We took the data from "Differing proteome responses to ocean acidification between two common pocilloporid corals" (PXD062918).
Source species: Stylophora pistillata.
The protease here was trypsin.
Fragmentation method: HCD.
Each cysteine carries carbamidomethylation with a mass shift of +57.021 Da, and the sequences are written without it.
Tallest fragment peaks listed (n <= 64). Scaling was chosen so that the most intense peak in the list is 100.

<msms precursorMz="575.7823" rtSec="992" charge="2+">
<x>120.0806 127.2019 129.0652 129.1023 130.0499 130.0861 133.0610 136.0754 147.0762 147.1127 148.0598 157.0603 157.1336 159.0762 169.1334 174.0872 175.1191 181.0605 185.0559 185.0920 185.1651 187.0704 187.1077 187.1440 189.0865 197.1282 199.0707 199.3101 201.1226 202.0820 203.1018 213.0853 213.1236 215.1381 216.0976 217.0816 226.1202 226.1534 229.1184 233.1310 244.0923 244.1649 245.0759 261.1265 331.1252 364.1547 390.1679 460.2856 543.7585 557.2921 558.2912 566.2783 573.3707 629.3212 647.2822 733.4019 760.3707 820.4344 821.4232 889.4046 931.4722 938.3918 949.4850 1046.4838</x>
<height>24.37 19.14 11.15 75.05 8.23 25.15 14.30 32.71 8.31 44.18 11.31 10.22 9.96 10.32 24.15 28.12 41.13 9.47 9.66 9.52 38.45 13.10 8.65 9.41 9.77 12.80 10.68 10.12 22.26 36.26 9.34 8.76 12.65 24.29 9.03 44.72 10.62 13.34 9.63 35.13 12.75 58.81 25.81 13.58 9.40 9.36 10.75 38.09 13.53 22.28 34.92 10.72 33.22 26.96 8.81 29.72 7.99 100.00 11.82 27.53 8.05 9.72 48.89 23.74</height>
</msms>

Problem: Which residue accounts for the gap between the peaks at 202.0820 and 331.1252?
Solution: It works out to 129.0432, which fits glutamate (E) (residue mass 129.0426).

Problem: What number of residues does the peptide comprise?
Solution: Residue count: 10.

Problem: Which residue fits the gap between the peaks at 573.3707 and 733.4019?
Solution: A gap of 160.0312 fits cysteine (C) with carbamidomethylation, residue mass 160.0306.

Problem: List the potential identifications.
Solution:
1. NSESCLSVVR, probability 99%

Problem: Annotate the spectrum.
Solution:
820.4344: y7
949.4850: y8
175.1191: y1
460.2856: y4
202.0820: b2
573.3707: y5
733.4019: y6
174.0872: a2
185.0559: b2-NH3
331.1252: b3
931.4722: y8-H2O
Probable second peptide in the scan: M(ox)IEMGAAADPK, charge 2, m/z 575.27; its peaks: y1 147.1127, y2 244.1649, b2 261.1265, b3 390.1679, y7 629.3212, y8 760.3707, y9 889.4046